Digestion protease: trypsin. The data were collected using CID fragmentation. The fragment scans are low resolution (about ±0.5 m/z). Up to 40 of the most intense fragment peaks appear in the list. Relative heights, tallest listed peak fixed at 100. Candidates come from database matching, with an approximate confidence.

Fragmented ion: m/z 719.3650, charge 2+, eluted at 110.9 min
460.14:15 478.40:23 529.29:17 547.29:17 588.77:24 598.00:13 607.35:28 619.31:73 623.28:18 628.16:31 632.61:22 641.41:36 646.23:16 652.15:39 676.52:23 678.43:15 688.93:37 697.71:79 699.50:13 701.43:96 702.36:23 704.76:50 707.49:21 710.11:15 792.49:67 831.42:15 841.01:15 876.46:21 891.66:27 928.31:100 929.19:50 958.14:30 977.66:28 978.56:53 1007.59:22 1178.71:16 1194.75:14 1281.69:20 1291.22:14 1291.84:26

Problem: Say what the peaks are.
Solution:
  792.49 y7
  978.56 y9
  641.41 y12^2
  607.35 y5
  891.66 y8
  1291.84 b12
  478.40 y4
  632.61 y12-18^2
  1281.69 y12
  529.29 b5-18
  547.29 b5
  646.23 b6
  1178.71 b11
  831.42 b8
  460.14 b4
  678.43 y6
  1194.75 y11
  598.00 y11^2

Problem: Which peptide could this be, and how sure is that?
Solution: (carb)-ISTDSVNAEFALK
Confidence: 85%

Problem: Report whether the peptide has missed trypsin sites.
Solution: No site was missed.

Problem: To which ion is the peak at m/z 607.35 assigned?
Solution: For m/z 607.35, the assignment is y5: the last 5 residues (EFALK), charge 1+.